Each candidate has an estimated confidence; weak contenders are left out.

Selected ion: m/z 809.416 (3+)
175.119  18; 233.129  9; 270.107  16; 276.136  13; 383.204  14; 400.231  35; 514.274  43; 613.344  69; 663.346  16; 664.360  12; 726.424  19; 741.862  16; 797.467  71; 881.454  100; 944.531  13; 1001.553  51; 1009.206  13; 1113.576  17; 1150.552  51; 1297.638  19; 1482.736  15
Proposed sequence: [-17.0265]-QLISTHFAPGDFQGFALVNPQR (prob. 0.99)
Calculated mass: 2425.2179 Da; Explained intensity: 89%; Cleavages seen: 12 of 21; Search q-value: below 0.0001; Organism: Mus musculus; Precursor neutral mass: 2425.226 Da
Ions assigned: {"175.119": "y1", "270.107": "PGD internal", "276.136": "FQ internal", "383.204": "y3-NH3", "400.231": "y3", "514.274": "y4", "613.344": "y5", "663.346": "b6", "726.424": "y6", "741.862": "b14²⁺", "797.467": "y7", "881.454": "b8", "944.531": "y8", "1001.553": "y9", "1150.552": "b11", "1297.638": "b12"}

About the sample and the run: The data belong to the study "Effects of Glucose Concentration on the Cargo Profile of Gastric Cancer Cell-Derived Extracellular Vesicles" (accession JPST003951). The sample was taken from Mus musculus. Sample details: strain: GAN-KP gastric cancer cells; material: extracellular vesicles from conditioned medium. Proteolysis: trypsin. The spectra were recorded on Q Exactive.